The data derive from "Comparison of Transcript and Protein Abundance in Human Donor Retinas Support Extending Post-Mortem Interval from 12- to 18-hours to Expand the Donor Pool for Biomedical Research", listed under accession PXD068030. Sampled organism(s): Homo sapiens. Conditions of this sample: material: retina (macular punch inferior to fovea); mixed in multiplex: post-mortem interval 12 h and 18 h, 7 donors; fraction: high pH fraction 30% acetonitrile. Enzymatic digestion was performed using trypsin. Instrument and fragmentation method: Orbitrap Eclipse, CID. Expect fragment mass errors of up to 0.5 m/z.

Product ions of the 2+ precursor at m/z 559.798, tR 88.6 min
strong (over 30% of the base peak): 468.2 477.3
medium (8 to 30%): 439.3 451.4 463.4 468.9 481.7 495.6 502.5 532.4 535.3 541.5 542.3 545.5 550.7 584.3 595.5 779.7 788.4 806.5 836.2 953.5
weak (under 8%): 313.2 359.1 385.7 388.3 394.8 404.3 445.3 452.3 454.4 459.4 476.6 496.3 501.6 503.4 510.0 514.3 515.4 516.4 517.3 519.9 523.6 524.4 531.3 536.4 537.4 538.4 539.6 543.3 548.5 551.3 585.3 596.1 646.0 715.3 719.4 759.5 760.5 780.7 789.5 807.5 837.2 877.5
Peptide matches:
  (tmtpro)-VMPSSFF (prob. 98%)
Monoisotopic mass: 1117.5803 Da
Intensity explained: 22%
Protein match: TIP41-like protein (TIPRL, O75663)
Protein positions: 174-180
Organism: Homo sapiens
Measured neutral mass: 1117.581 Da
Peptide ends: one end was not made by the enzyme
Labelled peaks: 313.2 is y2 | 404.3 is b1 | 535.3 is b2 | 536.4 is b2+i | 550.7 is p-H2O^2 | 584.3 is y5 | 585.3 is y5+i | 715.3 is y6 | 719.4 is b4 | 788.4 is b5-H2O | 789.5 is b5-H2O+i | 806.5 is b5 | 807.5 is b5+i | 953.5 is b6